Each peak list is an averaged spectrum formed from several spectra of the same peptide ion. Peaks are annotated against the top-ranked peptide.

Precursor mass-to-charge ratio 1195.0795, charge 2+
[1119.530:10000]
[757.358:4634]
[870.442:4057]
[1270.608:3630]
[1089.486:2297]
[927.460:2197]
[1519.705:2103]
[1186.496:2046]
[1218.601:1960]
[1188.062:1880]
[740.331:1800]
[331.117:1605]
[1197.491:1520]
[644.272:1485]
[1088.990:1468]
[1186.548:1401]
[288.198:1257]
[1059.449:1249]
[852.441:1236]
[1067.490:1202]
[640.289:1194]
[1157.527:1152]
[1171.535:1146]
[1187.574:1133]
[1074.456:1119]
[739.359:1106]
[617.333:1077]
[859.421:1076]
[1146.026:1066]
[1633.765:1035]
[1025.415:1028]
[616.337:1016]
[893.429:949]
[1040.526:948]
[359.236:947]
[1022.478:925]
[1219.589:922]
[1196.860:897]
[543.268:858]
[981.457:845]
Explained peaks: 288.198 = y2; 359.236 = y3; 616.337 = y5; 859.421 = y7; 1022.478 = y8; 1119.530 = y9; 1218.601 = y10; 1519.705 = y13; 981.457 = y17^2+; 1088.990 = y19^2+; 543.268 = b5; 757.358 = b7; 870.442 = b8; 927.460 = b9; 1171.535 = b11; 1270.608 = b12; 640.289 = b6-H2O; 739.359 = b7-H2O; 740.331 = b7-NH3; 852.441 = b8-H2O; 1186.548 = precursor-NH3^2+; 331.117 = internal TND; 1089.486 = y19^2+ M+1; 1219.589 = y10 M+1
ID: VITNDDVLGDEVPYDQQEALR (prob. 99%)
Modified residues: none | Calculated monoisotopic mass: 2388.1445 Da | Share of listed intensity explained: 72% | Cleavages seen: 13 of 20 | Order not fixed by the main ion series: V1-I2, T3-N4, D6-V7, D10-E11, D15-Q16, Q17-E18, L20-R21

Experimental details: Species: Zea mays. Method used for fragmentation: CID.